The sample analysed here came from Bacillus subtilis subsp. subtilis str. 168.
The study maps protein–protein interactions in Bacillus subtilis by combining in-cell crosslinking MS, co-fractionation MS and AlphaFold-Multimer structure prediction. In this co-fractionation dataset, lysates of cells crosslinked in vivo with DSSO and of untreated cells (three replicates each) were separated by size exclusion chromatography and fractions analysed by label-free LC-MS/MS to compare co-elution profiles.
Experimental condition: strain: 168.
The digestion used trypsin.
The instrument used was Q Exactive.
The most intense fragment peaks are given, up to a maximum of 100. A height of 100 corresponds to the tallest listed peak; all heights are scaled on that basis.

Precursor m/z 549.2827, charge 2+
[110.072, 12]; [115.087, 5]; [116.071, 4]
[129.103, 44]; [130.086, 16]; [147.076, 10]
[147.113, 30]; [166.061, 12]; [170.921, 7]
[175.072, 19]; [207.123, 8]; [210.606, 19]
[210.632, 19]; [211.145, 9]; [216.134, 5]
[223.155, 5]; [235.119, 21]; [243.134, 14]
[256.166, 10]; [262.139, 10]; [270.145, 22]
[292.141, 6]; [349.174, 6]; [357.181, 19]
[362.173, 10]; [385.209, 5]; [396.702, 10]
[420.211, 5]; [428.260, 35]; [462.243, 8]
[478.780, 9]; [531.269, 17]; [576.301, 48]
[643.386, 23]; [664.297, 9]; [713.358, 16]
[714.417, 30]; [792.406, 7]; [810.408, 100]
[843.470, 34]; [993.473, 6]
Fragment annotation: 110.072 [immonium H]; 129.103 [y1-H2O]; 130.086 [y1-NH3]; 147.076 [a2]; 147.113 [y1]; 175.072 [b2]; 207.123 [int PH-CO]; 211.145 [int LP]; 235.119 [int PH]; 262.139 [y2]; 270.145 [b3-H2O]; 292.141 [int PHG]; 349.174 [y3]; 357.181 [y7++]; 385.209 [b4]; 396.702 [y8-H2O++]; 420.211 [y4]; 462.243 [y9++]; 576.301 [y6]; 713.358 [y7]; 792.406 [y8-H2O]; 810.408 [y8]
Sequence: SSLPHGVASDK
How sure: 99%
Formula: C46H76N14O17
Calculated monoisotopic mass: 1096.5513 Da
Share of listed intensity explained: 61%
Bond coverage: 8 of 10
Taxon: Bacillus subtilis
Observed mass: 1096.551 Da
Order not shown by the fragments: G6-V7